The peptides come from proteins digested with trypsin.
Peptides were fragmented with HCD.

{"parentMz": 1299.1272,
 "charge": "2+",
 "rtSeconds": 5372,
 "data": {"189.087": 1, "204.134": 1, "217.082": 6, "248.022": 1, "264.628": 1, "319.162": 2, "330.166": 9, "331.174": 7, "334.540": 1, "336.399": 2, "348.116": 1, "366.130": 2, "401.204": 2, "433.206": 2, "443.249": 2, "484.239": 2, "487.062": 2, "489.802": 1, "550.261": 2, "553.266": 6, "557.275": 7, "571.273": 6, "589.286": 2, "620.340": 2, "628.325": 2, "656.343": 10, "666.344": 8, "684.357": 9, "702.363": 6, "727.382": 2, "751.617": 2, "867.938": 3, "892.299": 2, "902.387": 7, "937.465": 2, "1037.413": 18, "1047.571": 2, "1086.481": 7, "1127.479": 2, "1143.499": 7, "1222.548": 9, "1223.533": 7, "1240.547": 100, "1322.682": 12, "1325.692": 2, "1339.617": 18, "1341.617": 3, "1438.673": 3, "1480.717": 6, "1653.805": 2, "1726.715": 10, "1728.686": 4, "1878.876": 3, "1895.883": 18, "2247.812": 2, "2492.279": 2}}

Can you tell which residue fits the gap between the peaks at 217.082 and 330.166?
The residue mass of leucine or isoleucine (L/I) is 113.084, which matches the gap of 113.084.

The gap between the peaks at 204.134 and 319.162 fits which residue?
Taking the difference yields 115.028, in agreement with asparagine (N) with deamidation, residue mass 115.027.

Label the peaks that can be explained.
{"y(2) +GK": 204.13, "y(3) +N[Deamidated]": 319.16, "y(4) +N": 433.21, "y(8)": 902.39, "y(10) +PS": 1086.48, "y(11) +G": 1143.50, "y(12) +P": 1240.55, "y(13) +V": 1339.62, "y(14) +V": 1438.67, "y(18)": 1895.88, "b(2) +SE": 217.08, "b(3) +I": 330.17, "b(4) +I": 443.25, "b(7) +STA": 702.36, "y(12)-H2O": 1222.55, "y(12)-NH3": 1223.53, "y(18)-NH3": 1878.88, "b(7)-H2O": 684.36, "a(2)": 189.09, "internal PGPSPN": 550.26, "internal PSSWV": 557.28, "internal PSSWVV": 656.34}

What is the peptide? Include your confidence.
- SEIISTAPSSWVVPGPSPNEENN[Deamidated]GK | very strong, 98%

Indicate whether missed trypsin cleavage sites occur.
No missed sites.

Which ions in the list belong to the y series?
y2, y3, y4, y8, y10, y11, y12, y13, y14 and y18.

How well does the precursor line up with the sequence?
The theoretical m/z is 1299.1219, which gives an error of +4.1 ppm.

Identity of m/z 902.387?
Ion y(8) is the peak at m/z 902.387: the last 8 residues (PNEENNGK), charge 1+.